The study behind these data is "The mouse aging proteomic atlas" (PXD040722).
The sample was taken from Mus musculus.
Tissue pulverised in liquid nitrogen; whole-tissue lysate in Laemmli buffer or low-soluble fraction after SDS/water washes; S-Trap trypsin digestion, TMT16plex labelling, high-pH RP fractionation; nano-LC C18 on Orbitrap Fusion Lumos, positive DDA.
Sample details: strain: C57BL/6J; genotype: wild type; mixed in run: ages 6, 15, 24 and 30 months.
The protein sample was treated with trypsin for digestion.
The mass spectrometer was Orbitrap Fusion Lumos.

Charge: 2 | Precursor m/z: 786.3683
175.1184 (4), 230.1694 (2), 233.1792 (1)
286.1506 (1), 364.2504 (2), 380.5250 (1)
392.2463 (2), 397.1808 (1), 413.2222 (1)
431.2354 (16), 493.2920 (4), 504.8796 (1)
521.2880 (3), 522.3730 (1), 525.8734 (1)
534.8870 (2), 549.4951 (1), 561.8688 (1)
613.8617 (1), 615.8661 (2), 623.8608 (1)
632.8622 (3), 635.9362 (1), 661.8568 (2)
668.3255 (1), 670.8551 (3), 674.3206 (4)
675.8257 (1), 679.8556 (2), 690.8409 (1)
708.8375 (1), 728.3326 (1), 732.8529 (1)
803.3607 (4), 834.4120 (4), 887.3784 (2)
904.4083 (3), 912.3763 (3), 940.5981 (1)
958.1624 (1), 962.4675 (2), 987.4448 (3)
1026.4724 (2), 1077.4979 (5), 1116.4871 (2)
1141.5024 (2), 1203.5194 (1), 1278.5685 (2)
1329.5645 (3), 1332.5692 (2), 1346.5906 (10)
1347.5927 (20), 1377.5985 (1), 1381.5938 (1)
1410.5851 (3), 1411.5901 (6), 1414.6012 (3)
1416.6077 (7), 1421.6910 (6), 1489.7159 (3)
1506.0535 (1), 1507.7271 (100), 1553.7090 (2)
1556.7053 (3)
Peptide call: (tmtpro)-SEM(ox)TEQDQQR
Confidence in the match: 99%
Formula: C55[13C]7H103N17[15N]2O26S
Monoisotopic mass: 1570.7218 Da
Precursor error: +0.2 ppm
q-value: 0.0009
Source protein: Creatine kinase S-type, mitochondrial (Ckmt2, Q6P8J7)
Taxon: Mus musculus
Termini: one end was not made by the enzyme
Ions assigned: {"175.1184": "y1", "286.1506": "y2-17", "364.2504": "a1", "392.2463": "b1", "413.2222": "y3-18", "431.2354": "y3", "493.2920": "a2", "521.2880": "b2", "668.3255": "b3", "674.3206": "y5", "803.3607": "y6", "834.4120": "b5-64", "887.3784": "y7-17", "904.4083": "y7", "962.4675": "b6-64", "987.4448": "y8-64", "1026.4724": "b6", "1077.4979": "b7-64", "1116.4871": "y9-64", "1141.5024": "b7"}